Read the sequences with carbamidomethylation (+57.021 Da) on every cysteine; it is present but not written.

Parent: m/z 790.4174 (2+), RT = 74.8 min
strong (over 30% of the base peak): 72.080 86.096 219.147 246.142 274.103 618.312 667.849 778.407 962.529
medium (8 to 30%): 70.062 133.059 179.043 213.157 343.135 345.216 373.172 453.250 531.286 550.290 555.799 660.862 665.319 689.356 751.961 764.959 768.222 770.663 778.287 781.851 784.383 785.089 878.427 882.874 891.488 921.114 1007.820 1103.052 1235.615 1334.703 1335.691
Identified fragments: immonium L/I (86.10); y2 (246.14); b9 (962.53); immonium V (72.08); b13++ (667.85); y6 (618.31); int. SGE (274.10); b7 (778.41); b12 (1235.62); int. VL (213.16); y7 (689.36); b13 (1334.70); b5 (550.29); y3 (345.22); y5 (531.29); b8 (891.49); y1 (133.06); int. SGEV (373.17)
Plausible peptides: {"VHDVVEVLASGEVLN": "99%"}
PTMs: none; Mass error: -3.2 ppm; Intensity explained: 60%; Cleavages seen: 8 of 14; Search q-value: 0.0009; Cleavage: one end was not made by the enzyme

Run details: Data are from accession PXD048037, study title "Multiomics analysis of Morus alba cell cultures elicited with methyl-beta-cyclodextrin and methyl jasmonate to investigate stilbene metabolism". The sample was taken from Morus alba. Experimental condition: material: suspension culture cells; extract: total protein, phenol extraction, tryptic digest. The digestion used trypsin. MS/MS on 6550 iFunnel Q-TOF LC/MS, fragmentation by CID.